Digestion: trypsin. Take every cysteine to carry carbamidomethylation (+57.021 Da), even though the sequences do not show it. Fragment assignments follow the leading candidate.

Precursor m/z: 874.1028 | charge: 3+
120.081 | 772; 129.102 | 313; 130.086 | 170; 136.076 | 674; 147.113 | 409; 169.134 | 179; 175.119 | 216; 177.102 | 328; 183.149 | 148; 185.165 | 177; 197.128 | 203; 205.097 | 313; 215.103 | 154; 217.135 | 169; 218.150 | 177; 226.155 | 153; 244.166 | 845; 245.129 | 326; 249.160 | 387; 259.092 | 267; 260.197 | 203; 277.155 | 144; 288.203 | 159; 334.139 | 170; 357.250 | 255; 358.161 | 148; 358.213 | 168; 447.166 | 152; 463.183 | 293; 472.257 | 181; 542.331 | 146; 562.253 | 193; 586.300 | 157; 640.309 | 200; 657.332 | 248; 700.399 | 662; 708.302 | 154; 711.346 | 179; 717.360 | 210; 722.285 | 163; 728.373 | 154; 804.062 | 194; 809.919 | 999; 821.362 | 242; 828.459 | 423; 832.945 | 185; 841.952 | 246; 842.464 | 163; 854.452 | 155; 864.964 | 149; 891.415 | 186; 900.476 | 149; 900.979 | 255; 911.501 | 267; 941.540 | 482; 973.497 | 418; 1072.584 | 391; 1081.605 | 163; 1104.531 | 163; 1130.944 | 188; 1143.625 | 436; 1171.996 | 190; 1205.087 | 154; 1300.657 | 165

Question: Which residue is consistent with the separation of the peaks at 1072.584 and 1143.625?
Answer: A residue mass of 71.037, that of alanine (A), matches the observed gap of 71.041.

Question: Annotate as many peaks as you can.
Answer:
- F immonium, 120.081
- y1-H2O, 129.102
- y1-NH3, 130.086
- y1, 147.113
- internal VP-CO, 169.134
- a2, 177.102
- internal VP, 197.128
- b2, 205.097
- internal PF-CO, 217.135
- y2-H2O, 226.155
- y2, 244.166
- internal PF, 245.129
- internal EE, 259.092
- b3, 334.139
- y3, 357.250
- internal EEV, 358.161
- internal PFI, 358.213
- b4, 463.183
- internal PFIN, 472.257
- y5, 542.331
- b5, 562.253
- internal PFINN, 586.300
- internal PFINNA, 657.332
- y7, 700.399
- b6, 722.285
- y8, 828.459
- y17 2+, 900.476
- y17 2+ isotope, 900.979
- y9, 941.540
- y10, 1072.584
- y11, 1143.625

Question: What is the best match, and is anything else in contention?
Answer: GFEEVCVPFINNAAMLQGTGQLPK (confidence 99%)

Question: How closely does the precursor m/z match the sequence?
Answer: The calculated value is m/z 874.1015, and the resulting error is +1.5 ppm.

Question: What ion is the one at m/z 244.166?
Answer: The ion y2 gives the peak at m/z 244.166; it corresponds to the last 2 residues (PK), charge 1+.

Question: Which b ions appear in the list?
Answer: b2, b3, b4, b5 and b6.